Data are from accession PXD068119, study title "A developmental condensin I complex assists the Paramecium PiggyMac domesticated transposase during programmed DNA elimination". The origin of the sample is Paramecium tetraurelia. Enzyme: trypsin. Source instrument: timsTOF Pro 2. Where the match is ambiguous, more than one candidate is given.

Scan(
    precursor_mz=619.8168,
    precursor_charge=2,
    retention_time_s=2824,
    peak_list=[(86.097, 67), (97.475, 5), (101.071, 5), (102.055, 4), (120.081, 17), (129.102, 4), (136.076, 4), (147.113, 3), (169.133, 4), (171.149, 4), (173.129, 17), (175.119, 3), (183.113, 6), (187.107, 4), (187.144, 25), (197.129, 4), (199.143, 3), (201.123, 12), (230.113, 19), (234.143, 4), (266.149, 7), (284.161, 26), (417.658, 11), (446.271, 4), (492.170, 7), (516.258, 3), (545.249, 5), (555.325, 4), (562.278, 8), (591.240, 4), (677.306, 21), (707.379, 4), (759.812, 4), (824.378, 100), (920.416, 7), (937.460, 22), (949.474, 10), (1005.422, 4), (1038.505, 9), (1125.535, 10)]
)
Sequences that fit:
1. ISTIFDNDVSK (prob. 99%)
Modifications: none | Chemical formula: C54H87N13O20 | Calculated monoisotopic mass: 1237.6190 Da | Explained intensity: 71% | Backbone bonds with an ion: 8 of 10 | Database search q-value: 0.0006 | Protein match: asparagine--tRNA ligase (GSPATT00017883001, A0DKI6) | Residues: 176-186 | Species: Paramecium tetraurelia | Precursor neutral mass: 1237.619 Da | Order not shown by the fragments: N7-V9
Assignments:
- 147.113: y1
- 234.143: y2
- 562.278: y5
- 677.306: y6
- 824.378: y7
- 937.460: y8
- 1038.505: y9
- 1125.535: y10
- 201.123: b2
- 129.102: y1-H2O
- 545.249: y5-NH3
- 183.113: b2-H2O
- 284.161: b3-H2O
- 173.129: a2
- 187.107: int(VS)
- 492.170: int(FDND)
- 86.097: L/I immonium
- 120.081: F immonium